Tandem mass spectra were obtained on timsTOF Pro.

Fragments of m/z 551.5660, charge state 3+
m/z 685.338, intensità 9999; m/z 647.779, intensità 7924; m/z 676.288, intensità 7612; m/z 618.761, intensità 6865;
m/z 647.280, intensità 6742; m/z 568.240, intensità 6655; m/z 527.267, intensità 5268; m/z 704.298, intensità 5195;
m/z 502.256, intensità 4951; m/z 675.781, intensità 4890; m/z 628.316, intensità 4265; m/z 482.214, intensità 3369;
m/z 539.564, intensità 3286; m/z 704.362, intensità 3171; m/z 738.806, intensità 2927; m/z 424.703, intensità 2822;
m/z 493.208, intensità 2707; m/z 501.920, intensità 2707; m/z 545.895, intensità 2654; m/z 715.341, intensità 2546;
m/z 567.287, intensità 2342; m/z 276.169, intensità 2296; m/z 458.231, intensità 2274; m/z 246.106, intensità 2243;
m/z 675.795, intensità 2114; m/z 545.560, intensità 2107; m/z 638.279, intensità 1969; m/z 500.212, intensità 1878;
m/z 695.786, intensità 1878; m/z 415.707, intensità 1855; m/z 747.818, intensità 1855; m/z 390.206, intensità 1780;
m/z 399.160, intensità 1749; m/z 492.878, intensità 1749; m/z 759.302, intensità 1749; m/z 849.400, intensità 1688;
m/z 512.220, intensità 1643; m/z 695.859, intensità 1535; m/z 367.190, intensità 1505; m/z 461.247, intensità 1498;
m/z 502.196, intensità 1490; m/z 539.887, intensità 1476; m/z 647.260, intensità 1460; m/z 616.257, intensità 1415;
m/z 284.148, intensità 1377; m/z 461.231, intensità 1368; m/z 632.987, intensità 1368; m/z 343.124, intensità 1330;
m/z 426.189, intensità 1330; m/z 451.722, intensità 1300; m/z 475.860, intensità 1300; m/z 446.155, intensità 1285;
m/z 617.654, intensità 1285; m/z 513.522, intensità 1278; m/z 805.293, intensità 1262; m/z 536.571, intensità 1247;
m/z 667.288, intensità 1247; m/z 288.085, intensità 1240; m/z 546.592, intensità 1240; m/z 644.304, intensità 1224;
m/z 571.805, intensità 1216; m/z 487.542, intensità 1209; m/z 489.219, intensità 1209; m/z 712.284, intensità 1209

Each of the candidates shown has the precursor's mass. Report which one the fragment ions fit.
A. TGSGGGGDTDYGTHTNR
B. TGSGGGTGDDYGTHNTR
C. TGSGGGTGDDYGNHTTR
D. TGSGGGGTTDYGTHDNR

B, peptide TGSGGGTGDDYGTHNTR. Count of matched b and y ions: 13 for A, 15 for B, 13 for C and 7 for D.

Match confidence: 99%
Fragment annotation: 685.338: y6, 647.779: y12 2+ 13C, 676.288: y13 2+ 13C, 618.761: y11 2+, 647.280: y12 2+, 568.240: y10 2+, 527.267: y4, 704.298: y14 2+, 675.781: y13 2+, 628.316: y5, 482.214: y8 2+, 738.806: y15-H2O 2+, 424.703: y7 2+, 545.895: parent-NH3 3+, 276.169: y2, 246.106: b3, 545.560: parent-H2O 3+, 638.279: y12-H2O 2+, 500.212: b7-H2O, 695.786: y14-NH3 2+, 415.707: y7-H2O 2+, 747.818: y15 2+, 390.206: y3, 399.160: b6-H2O, 805.293: b10